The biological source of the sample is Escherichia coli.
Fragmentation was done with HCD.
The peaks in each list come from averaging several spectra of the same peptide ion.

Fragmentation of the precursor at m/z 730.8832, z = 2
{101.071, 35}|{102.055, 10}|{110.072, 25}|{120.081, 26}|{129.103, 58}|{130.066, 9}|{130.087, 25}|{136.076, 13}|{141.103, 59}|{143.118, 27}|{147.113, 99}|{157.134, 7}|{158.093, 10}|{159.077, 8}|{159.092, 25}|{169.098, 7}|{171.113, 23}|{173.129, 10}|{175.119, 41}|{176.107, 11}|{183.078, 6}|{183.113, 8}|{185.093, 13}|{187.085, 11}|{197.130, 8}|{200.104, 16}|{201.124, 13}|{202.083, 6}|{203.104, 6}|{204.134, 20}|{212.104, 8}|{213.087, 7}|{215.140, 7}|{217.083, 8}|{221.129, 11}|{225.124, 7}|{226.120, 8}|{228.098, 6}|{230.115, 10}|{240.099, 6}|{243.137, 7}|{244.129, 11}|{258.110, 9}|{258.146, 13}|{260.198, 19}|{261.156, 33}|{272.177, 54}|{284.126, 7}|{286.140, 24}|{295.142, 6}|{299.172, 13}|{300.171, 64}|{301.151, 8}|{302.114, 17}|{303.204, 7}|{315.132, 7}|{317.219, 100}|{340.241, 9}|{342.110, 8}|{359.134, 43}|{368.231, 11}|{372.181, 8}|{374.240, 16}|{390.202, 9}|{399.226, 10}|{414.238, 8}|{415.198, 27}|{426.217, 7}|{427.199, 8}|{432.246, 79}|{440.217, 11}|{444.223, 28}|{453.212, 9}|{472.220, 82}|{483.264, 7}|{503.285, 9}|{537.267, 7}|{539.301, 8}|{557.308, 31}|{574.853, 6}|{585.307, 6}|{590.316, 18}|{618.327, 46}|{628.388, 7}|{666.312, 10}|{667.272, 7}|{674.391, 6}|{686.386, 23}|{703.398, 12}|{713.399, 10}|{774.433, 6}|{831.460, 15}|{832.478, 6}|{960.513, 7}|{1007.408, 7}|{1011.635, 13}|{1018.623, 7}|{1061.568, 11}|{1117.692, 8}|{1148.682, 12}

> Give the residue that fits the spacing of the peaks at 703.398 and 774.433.
Delta = 71.035; match: alanine (A) (residue mass 71.037).

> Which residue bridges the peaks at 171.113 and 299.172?
The step is 128.059; glutamine (Q) has residue mass 128.059 and matches it.

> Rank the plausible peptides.
VAQTTEGALSEINK, probability 99%

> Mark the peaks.
immonium Q at 101.071, immonium E at 102.055, y1-H2O at 129.103, y1-NH3 at 130.087, a2 at 143.118, y1 at 147.113, b2 at 171.113, y2-NH3 at 244.129, y2 at 261.156, b3 at 299.172, y3 at 374.240, y4 at 503.285, y5 at 590.316, y6 at 703.398, y7 at 774.433, y8 at 831.460

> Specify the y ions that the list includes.
y1, y2, y3, y4, y5, y6, y7 and y8.